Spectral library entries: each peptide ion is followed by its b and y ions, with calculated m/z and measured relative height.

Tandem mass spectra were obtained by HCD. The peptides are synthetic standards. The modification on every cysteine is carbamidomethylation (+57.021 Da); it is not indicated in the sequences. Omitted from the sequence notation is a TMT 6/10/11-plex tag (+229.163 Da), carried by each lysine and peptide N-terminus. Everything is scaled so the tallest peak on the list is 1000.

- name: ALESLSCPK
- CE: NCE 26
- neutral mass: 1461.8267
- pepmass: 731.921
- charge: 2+
301.207,"440" b1
376.276,"90" y1
414.291,"370" b2
473.328,"1000" y2
543.334,"610" b3
630.366,"300" b4
633.359,"340" y3
720.391,"600" y4
743.450,"400" b5
830.482,"320" b6
833.475,"230" y5
920.507,"570" y6
990.513,"450" b7
1049.550,"360" y7
1162.634,"360" y8

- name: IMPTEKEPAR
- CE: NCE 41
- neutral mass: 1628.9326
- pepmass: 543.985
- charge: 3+
175.119,"1000" y1
246.156,"20" y2
343.209,"850" y3
343.254,"840" b1
415.258,"140" y5 2+
472.251,"60" y4
474.295,"720" b2
479.780,"40" y6 2+
530.303,"50" y7 2+
571.348,"40" b3
578.830,"520" y8 2+
579.852,"300" b6 2+
644.350,"770" y9 2+
672.395,"130" b4
692.899,"80" b8 2+
728.418,"160" b9 2+
801.438,"140" b5
829.509,"60" y5
958.552,"40" y6
1059.600,"80" y7
1156.652,"290" y8
1287.693,"70" y9

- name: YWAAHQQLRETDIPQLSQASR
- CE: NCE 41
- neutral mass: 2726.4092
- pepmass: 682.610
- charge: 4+
175.119,"210" y1
262.151,"60" y2
333.188,"130" y3
393.234,"290" b1
429.727,"90" b5 2+
443.741,"70" y8 2+
461.247,"120" y4
461.921,"10" b9 3+
493.756,"90" b6 2+
504.935,"10" b10 3+
538.625,"20" y14 3+
548.279,"600" y5
557.785,"90" b7 2+
576.960,"390" b12 3+
579.313,"200" b2
614.327,"30" b8 2+
614.655,"10" b13 3+
650.350,"310" b3
661.363,"450" y6
692.378,"30" b9 2+
721.387,"370" b4
756.899,"20" b10 2+
789.421,"210" y7
807.423,"40" b11 2+
858.446,"60" b5
864.936,"1000" b12 2+
886.474,"220" y8
921.478,"60" b13 2+
935.492,"20" y16 2+
986.505,"20" b6
999.558,"30" y9
1034.034,"10" b15 2+

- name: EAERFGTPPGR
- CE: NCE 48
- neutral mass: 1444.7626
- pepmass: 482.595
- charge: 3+
165.100,"30" y3 2+
175.119,"980" y1
213.627,"110" y4 2+
232.140,"100" y2
329.193,"620" y3
358.200,"260" b4 2+
359.213,"600" b1
426.246,"1000" y4
430.250,"590" b2
431.735,"30" b5 2+
444.246,"110" y8 2+
460.245,"170" b6 2+
508.767,"20" y9 2+
510.769,"330" b7 2+
527.294,"90" y5
544.286,"110" y10 2+
559.292,"450" b3
584.315,"310" y6
607.822,"20" b9 2+
731.383,"230" y7

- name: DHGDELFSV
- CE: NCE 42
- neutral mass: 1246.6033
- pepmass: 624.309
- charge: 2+
118.086,"50" y1
205.118,"160" y2
327.656,"1000" b4 2+
345.197,"150" b1
392.177,"790" b5 2+
448.719,"90" b6 2+
482.256,"120" b2
539.278,"60" b3
654.304,"350" b4
783.347,"410" b5
896.431,"80" b6

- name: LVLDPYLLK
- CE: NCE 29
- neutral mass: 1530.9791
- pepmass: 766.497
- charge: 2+
343.254,"160" b1
376.276,"110" y1
442.323,"190" b2
489.360,"50" y2
555.407,"120" b3
602.444,"30" y3
670.434,"990" b4
862.560,"1000" y5
930.550,"30" b6
977.587,"120" y6
1043.634,"40" b7
1090.671,"120" y7
1156.718,"60" b8
1189.739,"110" y8

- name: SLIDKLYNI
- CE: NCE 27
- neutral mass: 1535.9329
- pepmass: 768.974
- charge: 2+
246.145,"40" y2
317.202,"140" b1
430.286,"180" b2
508.331,"200" b5 2+
543.370,"170" b3
564.873,"620" b6 2+
646.405,"1000" b7 2+
658.397,"800" b4
703.426,"930" b8 2+
879.550,"620" y5
994.577,"160" y6
1107.661,"110" y7
1128.739,"30" b6
1220.745,"110" y8

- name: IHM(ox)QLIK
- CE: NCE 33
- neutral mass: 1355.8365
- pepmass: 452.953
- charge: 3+
240.660,"250" b2 2+
245.184,"20" y2 2+
314.178,"330" b3 2+
343.254,"210" b1
376.276,"800" y1
378.207,"710" b4 2+
434.749,"110" b5 2+
439.273,"10" y5 2+
480.313,"530" b2
489.360,"1000" y2
507.802,"10" y6 2+
602.444,"360" y3
627.349,"100" b3
730.502,"90" y4
755.407,"20" b4

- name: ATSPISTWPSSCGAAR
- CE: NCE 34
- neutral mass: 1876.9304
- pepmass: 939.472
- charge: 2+
175.119,"420" y1
246.156,"40" y2
301.207,"820" b1
317.193,"40" y3
374.215,"80" y4
402.255,"620" b2
489.287,"1000" b3
534.245,"50" y5
586.340,"40" b4
621.277,"80" y6
699.424,"370" b5
708.309,"40" y7
786.456,"240" b6
805.362,"750" y8
887.504,"350" b7
991.441,"210" y9
1073.583,"160" b8
1092.489,"150" y10
1179.521,"230" y11
1292.605,"50" y12
1389.658,"280" y13
1476.690,"120" y14
1577.738,"90" y15

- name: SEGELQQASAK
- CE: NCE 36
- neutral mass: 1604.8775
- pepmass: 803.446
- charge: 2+
317.202,"370" b1
376.276,"840" y1
446.245,"540" b2
447.313,"440" y2
503.266,"220" b3
534.345,"750" y3
605.382,"790" y4
632.309,"1000" b4
733.441,"570" y5
745.393,"620" b5
861.499,"450" y6
873.452,"770" b6
974.583,"360" y7
1001.510,"610" b7
1072.547,"470" b8
1103.626,"110" y8
1159.579,"300" b9
1160.647,"370" y9
1230.616,"180" b10
1289.690,"140" y10

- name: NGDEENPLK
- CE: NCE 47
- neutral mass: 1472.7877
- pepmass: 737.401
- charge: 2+
344.213,"390" b1
376.276,"970" y1
401.235,"160" b2
489.360,"120" y2
516.262,"1000" b3
586.413,"470" y3
645.304,"380" b4
700.456,"70" y4
774.347,"270" b5
888.390,"300" b6
985.442,"40" b7

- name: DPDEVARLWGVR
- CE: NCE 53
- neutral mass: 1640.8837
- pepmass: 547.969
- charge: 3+
175.119,"800" y1
274.187,"40" y2
331.209,"180" y3
345.197,"1000" b1
393.740,"20" y6 2+
442.250,"130" b2
478.793,"30" y8 2+
506.767,"70" b7 2+
517.288,"220" y4
543.314,"50" y9 2+
557.277,"780" b3
630.372,"160" y5
649.354,"20" y11 2+
686.319,"340" b4
785.388,"70" b5
856.425,"30" b6

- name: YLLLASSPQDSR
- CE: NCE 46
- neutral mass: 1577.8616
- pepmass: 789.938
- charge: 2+
175.119,"290" y1
262.151,"1000" y2
377.178,"40" y3
393.234,"780" b1
506.318,"580" b2
602.289,"90" y5
619.402,"480" b3
689.321,"30" y6
732.486,"220" b4
776.353,"30" y7
803.523,"90" b5
847.390,"50" y8
890.555,"30" b6
960.474,"40" y9
1073.559,"30" y10
1186.643,"20" y11